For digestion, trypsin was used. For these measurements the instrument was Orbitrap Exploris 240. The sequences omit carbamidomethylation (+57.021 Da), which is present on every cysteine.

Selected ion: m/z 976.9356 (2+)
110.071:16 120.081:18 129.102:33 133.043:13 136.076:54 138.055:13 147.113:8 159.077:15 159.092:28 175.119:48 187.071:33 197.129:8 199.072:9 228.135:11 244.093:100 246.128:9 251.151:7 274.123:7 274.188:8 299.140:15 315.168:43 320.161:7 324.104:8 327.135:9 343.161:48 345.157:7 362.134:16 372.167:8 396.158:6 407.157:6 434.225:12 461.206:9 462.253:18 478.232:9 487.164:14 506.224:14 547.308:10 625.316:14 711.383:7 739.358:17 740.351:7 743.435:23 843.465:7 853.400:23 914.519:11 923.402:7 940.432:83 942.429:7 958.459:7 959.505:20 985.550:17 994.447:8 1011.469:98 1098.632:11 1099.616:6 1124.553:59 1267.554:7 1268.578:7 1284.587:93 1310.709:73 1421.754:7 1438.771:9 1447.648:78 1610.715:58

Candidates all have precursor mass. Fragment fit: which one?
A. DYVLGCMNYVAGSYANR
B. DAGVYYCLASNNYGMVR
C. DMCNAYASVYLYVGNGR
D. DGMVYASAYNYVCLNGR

B

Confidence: firm, 99%
Annotation: 175.119 [y1+]; 274.188 [y2+]; 462.253 [y4+]; 625.316 [y5+]; 739.358 [y6+]; 853.400 [y7+]; 940.432 [y8+]; 1011.469 [y9+]; 1124.553 [y10+]; 1284.587 [y11+]; 1447.648 [y12+]; 1610.715 [y13+]; 187.071 [b2+]; 244.093 [b3+]; 343.161 [b4+]; 506.224 [b5+]; 923.402 [y8-NH3+]; 994.447 [y9-NH3+]; 1267.554 [y11-NH3+]; 159.077 [a2+]; 315.168 [a4+]; 478.232 [a5+]; 228.135 [internal AGV]; 246.128 [internal CL-CO]; 274.123 [internal CL]; 299.140 [internal YY-CO]; 320.161 [internal GVY]; 324.104 [internal YC]; 327.135 [internal YY]; 345.157 [internal CLA]; 487.164 [internal YYC]; 133.043 [immonium C(cam)]; 136.076 [immonium Y]